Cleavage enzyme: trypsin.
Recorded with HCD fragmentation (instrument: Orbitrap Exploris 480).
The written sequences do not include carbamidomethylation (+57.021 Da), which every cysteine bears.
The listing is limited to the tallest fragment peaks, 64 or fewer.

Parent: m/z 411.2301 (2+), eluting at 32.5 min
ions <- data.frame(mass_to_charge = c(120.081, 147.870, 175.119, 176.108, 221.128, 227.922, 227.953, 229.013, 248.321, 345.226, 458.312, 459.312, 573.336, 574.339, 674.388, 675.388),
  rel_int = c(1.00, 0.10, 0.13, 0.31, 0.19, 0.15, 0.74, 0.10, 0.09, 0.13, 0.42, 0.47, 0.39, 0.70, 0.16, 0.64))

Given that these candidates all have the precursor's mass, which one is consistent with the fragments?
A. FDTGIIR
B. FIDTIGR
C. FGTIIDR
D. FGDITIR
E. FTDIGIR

Answer: E, FTDIGIR.

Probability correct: 0.99
Marked peaks: [(120.081, "immonium F"), (175.119, "y1"), (221.128, "a2"), (345.226, "y3"), (458.312, "y4"), (573.336, "y5"), (674.388, "y6")]